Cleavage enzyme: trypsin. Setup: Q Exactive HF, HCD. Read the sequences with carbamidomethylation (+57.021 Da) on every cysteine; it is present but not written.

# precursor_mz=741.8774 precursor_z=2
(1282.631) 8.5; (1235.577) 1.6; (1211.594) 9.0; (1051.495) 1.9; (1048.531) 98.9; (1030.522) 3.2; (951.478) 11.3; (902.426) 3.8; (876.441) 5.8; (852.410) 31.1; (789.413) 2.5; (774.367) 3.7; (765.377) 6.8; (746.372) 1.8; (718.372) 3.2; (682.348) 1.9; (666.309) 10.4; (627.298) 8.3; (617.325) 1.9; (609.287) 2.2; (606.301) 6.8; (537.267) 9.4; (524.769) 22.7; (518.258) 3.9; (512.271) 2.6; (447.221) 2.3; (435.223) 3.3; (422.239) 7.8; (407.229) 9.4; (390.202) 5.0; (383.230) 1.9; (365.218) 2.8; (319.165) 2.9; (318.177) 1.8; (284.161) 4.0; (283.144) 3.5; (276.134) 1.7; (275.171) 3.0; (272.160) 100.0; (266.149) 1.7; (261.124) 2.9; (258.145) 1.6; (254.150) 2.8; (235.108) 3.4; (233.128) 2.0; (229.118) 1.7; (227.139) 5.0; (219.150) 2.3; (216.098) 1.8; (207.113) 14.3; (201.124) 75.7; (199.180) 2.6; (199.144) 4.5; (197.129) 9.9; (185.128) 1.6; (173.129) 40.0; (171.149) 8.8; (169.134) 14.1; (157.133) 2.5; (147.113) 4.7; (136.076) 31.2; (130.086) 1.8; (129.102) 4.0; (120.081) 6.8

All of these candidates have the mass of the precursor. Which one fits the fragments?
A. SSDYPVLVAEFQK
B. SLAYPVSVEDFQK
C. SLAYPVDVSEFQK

Answer: B
How many b and y ions match? 3 for A, 17 for B and 14 for C.

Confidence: 99%
Matched peaks:
* 120.081 = Imm-F
* 129.102 = y1-H2O
* 130.086 = y1-NH3
* 136.076 = Imm-Y
* 147.113 = y1
* 157.133 = LA-CO internal
* 169.134 = PV-CO internal
* 173.129 = a2
* 185.128 = LA internal
* 197.129 = PV internal
* 201.124 = b2
* 207.113 = AY-CO internal
* 229.118 = VE internal
* 233.128 = YP-CO internal
* 235.108 = AY internal
* 254.150 = b3-H2O
* 258.145 = y2-NH3
* 261.124 = YP internal
* 266.149 = PVS-H2O internal
* 272.160 = b3
* 275.171 = y2
* 276.134 = FQ internal
* 284.161 = PVS internal
* 383.230 = PVSV internal
* 407.229 = a4
* 422.239 = y3
* 435.223 = b4
* 447.221 = YPVS internal
* 512.271 = PVSVE internal
* 524.769 = y9(2+)
* 537.267 = y4
* 606.301 = y10(2+)
* 627.298 = PVSVED internal
* 666.309 = y5
* 718.372 = b7
* 765.377 = y6
* 852.410 = y7
* 951.478 = y8
* 1030.522 = y9-H2O
* 1048.531 = y9
* 1211.594 = y10
* 1282.631 = y11